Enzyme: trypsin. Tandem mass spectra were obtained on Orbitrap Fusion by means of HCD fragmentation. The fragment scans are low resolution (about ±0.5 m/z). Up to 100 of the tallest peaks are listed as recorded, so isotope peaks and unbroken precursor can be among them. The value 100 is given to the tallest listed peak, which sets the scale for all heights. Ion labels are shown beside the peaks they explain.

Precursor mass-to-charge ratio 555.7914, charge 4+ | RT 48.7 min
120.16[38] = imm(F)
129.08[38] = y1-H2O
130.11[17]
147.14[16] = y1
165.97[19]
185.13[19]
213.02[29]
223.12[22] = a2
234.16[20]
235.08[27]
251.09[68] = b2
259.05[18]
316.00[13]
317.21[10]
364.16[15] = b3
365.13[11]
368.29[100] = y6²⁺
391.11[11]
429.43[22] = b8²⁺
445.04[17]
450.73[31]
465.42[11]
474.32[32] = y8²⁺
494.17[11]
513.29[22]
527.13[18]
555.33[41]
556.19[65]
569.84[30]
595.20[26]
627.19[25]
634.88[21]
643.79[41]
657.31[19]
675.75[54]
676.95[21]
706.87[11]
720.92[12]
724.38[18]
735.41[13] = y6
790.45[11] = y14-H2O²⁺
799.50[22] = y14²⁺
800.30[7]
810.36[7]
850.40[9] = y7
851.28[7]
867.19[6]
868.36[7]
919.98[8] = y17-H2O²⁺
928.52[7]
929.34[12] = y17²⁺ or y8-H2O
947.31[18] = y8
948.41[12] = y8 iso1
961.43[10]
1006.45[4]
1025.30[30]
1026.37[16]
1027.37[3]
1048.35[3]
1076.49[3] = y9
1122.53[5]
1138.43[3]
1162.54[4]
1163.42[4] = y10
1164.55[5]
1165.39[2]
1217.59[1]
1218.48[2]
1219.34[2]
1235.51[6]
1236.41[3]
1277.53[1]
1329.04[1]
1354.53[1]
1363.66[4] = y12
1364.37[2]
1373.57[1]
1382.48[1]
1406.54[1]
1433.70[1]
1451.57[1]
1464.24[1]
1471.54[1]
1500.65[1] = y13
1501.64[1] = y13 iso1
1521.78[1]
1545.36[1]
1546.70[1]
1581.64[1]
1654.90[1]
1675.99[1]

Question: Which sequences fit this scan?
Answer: LHLGTTPHSLSEPDFRDLGK - 0.99